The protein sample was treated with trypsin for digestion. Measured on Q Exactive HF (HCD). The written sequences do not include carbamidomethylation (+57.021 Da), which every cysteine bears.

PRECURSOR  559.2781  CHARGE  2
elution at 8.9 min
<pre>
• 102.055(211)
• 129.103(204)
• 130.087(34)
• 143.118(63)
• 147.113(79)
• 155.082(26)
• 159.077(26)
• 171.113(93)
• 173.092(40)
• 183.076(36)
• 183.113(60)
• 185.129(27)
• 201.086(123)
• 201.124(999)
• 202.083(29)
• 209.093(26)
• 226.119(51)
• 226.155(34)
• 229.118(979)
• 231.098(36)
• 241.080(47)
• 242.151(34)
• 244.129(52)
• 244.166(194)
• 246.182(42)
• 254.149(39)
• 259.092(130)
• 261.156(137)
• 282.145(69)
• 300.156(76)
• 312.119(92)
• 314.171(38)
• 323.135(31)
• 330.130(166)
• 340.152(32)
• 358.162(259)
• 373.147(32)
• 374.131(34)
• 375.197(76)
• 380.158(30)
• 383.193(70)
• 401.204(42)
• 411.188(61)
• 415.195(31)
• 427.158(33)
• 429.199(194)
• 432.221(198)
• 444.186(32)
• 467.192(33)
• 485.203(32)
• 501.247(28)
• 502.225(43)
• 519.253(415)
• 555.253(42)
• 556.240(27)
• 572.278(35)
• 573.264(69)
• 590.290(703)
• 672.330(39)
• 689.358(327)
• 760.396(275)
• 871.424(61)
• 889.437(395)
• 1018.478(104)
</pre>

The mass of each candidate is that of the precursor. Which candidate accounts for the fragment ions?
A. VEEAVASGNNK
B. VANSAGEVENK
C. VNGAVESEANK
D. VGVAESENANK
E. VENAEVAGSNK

Answer A: VEEAVASGNNK. Counting the matched b and y ions gives 13 for A, 4 for B, 3 for C, 4 for D and 5 for E.

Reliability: confident, 99%
Annotated peaks: immonium E (102.055) | y(1)-18 (129.103) | y(1)-17 (130.087) | internal AV-28 (143.118) | y(1) (147.113) | internal AS (159.077) | internal AV (171.113) | internal EA-28 (173.092) | internal EA-18 (183.076) | internal EA (201.086) | a(2) (201.124) | b(2) (229.118) | internal EE-28 (231.098) | internal EE-18 (241.080) | internal AVA (242.151) | y(2)-17 (244.129) | internal EE (259.092) | y(2) (261.156) | internal EAV-18 (282.145) | internal EAV (300.156) | internal EEA-18 (312.119) | internal EEA (330.130) | b(3)-18 (340.152) | b(3) (358.162) | internal SGNN (373.147) | y(3) (375.197) | a(4) (401.204) | b(4)-18 (411.188) | y(4)-17 (415.195) | b(4) (429.199) | y(4) (432.221) | y(5)-18 (501.247) | y(5)-17 (502.225) | y(5) (519.253) | y(6)-18 (572.278) | y(6)-17 (573.264) | y(6) (590.290) | y(7)-17 (672.330) | y(7) (689.358) | y(8) (760.396) | y(9)-18 (871.424) | y(9) (889.437) | y(10) (1018.478)